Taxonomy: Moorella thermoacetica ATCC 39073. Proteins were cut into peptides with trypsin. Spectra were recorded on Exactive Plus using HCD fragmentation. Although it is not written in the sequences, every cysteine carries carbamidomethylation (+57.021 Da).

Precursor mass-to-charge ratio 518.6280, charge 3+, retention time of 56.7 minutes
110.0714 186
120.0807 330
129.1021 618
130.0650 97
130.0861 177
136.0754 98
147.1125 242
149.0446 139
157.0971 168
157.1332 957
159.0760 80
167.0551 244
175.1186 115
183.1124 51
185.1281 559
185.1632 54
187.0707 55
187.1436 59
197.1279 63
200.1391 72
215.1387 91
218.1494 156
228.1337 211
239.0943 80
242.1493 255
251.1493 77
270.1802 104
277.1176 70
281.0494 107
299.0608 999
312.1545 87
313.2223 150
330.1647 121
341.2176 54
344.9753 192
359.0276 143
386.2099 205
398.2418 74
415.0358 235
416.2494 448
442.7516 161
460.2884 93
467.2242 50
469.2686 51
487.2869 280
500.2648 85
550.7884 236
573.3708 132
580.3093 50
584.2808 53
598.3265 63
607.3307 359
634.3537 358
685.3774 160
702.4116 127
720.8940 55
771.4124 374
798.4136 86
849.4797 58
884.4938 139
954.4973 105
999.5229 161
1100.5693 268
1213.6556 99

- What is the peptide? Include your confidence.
  LAGVLTDIHFAPTAK
Conf.: near certain, 99%

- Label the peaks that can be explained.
  - 110.0714: immonium H
- 120.0807: immonium F
- 129.1021: y1-H2O
- 130.0861: y1-NH3
- 147.1125: y1
- 157.0971: internal GV
- 157.1332: a2
- 185.1281: b2
- 187.1436: internal LT-CO
- 197.1279: internal LT-H2O
- 200.1391: y2-H2O
- 215.1387: internal LT
- 218.1494: y2
- 228.1337: internal AGV
- 242.1493: b3
- 251.1493: internal IH
- 270.1802: internal GVL
- 312.1545: internal LTD-H2O
- 313.2223: a4
- 330.1647: internal LTD
- 341.2176: b4
- 386.2099: y7^2
- 398.2418: y4-H2O
- 416.2494: y4
- 442.7516: y8^2
- 467.2242: internal TDIH
- 487.2869: y5
- 500.2648: y9^2
- 550.7884: y10^2
- 598.3265: y11-H2O^2
- 607.3307: y11^2
- 634.3537: y6
- 685.3774: y13^2
- 720.8940: y14^2
- 771.4124: y7
- 884.4938: y8
- 999.5229: y9
- 1100.5693: y10
- 1213.6556: y11

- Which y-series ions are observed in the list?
  y1, y2, y4, y5, y6, y7, y8, y9, y10, y11, y13 and y14.

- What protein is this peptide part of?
  UDP-N-acetylglucosamine 2-epimerase (non-hydrolyzing) (Moth_2387, Q2RFX0), residues 141 to 155 (other genes whose proteins hold it: 1).